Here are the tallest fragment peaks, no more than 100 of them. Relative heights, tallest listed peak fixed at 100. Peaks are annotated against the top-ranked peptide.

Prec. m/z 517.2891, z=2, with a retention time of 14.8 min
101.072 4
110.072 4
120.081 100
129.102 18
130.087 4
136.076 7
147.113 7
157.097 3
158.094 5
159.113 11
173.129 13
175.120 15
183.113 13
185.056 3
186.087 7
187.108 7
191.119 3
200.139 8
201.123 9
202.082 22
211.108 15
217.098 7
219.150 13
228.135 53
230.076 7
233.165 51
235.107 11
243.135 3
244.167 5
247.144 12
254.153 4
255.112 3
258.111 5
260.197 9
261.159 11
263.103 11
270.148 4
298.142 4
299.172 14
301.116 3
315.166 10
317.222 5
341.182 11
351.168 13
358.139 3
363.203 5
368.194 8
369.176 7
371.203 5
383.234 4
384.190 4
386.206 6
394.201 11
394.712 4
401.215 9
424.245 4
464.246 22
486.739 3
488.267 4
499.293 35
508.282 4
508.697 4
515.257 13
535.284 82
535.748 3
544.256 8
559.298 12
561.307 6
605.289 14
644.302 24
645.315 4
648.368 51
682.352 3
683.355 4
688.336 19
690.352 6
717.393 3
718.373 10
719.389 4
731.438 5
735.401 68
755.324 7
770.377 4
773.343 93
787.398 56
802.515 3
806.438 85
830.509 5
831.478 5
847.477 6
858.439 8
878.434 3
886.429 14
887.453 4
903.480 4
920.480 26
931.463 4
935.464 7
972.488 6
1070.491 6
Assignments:
mz,ion
175.120,y1
363.203,y3
464.246,y4
535.284,y5
648.368,y6
735.401,y7
806.438,y8
920.480,y9
228.135,b2
299.172,b3
386.206,b4
499.293,b5
158.094,y1-NH3
717.393,y7-H2O
718.373,y7-NH3
211.108,b2-NH3
368.194,b4-H2O
369.176,b4-NH3
200.139,a2
508.282,prec-H2O++
Sequence: LNASIATTSR (0.99)
Mass error: +7.0 ppm; Share of listed intensity explained: 38%; Cleavages seen: 8 of 9; Source protein: Phenylalanine--tRNA ligase beta subunit (pheT, F0R9Z1); Position in protein: 494-503; Organism: Cellulophaga lytica; Observed mass: 1032.564 Da; Order not shown by the fragments: T8-S9
Likely co-fragmented peptide: FIEENPER, 2+, precursor 517.25. Ions: b2 261.159, y3 401.215, y4 515.257, y5 644.302, y6 773.343, y7 886.429

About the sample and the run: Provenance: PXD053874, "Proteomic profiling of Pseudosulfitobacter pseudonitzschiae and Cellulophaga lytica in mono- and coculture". Organisms in this study: Cellulophaga lytica and Pseudosulfitobacter pseudonitzschiae. Experimental condition: material: cells from agar colonies; medium: RMAR agar (1.2% agar). Protease used: trypsin. Spectra from Orbitrap Exploris 480, fragmentation method HCD.